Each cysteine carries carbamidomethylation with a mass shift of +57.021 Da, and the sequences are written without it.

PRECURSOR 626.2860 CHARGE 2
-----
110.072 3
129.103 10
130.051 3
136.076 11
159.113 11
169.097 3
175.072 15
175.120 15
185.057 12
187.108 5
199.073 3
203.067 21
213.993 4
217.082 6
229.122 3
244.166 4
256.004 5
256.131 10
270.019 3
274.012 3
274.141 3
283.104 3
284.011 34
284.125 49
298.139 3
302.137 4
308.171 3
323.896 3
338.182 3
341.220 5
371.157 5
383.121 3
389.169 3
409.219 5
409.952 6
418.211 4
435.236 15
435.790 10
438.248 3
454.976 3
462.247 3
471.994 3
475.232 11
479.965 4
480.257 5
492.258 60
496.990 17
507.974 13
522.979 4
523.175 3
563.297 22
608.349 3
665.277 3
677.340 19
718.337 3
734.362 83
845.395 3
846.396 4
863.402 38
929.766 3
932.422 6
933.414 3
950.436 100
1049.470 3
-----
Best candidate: DSVSEGNAGPYR
Match confidence: confident, 99%
Other possibilities: none
Mods: none | Intensity explained: 73% | Bonds covered: 10 of 11 | Measured neutral mass: 1250.557 Da | Residues the ladder does not order: D1-S2
Fragment matches:
136.076	imm. Y
159.113	int. SV-28
169.097	int. SV-18
175.072	a2
175.120	y1
185.057	b2-18
187.108	int. SV
199.073	int. SE-18
203.067	b2
217.082	int. SE
274.141	a3
284.125	b3-18
302.137	b3
338.182	y2
371.157	b4-18
389.169	b4
418.211	y3-17
435.236	y3
475.232	y4-17
492.258	y4
563.297	y5
677.340	y6
734.362	y7
845.395	y8-18
863.402	y8
932.422	y9-18
933.414	y9-17
950.436	y9

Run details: Organism(s): Homo sapiens. Fragmentation technique: HCD.